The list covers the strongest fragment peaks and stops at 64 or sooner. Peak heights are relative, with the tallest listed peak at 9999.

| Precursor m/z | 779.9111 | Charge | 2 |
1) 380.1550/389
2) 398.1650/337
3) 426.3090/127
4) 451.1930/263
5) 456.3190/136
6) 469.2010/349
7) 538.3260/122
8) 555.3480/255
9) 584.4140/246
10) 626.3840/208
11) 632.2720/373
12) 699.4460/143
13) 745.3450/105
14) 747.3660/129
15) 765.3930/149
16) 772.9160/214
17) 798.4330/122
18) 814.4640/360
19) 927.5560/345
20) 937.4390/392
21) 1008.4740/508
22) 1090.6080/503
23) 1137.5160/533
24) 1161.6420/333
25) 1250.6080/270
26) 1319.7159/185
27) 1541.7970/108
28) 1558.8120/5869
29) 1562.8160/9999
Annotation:
- y4, 456.3190
- y5 +K, 584.4140
- y6 +D, 699.4460
- y7 +D, 814.4640
- y8 +I, 927.5560
- y9 +Y, 1090.6080
- y10 +A, 1161.6420
- y12 +GT, 1319.7159
- b4, 398.1650
- b5 +A, 469.2010
- b6 +Y, 632.2720
- b7 +I, 745.3450
- b4-H2O, 380.1550
- b5-H2O, 451.1930
- p, 1558.8120
Call: [-17.0265]-QQGTAYIDDKPIVK (firm, 99%)
Modified residues: cyclisation to pyroglutamate on the N-terminus
Formula: C70H111N17O23
Intensity explained: 43%
Cleavages seen: 8 of 13
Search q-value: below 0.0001
Protein's organism: Flavobacterium johnsoniae

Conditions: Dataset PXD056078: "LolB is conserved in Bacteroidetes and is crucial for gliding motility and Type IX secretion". Organism of origin: Flavobacterium johnsoniae. Proteins were digested with trypsin. MS instrument: timsTOF Pro.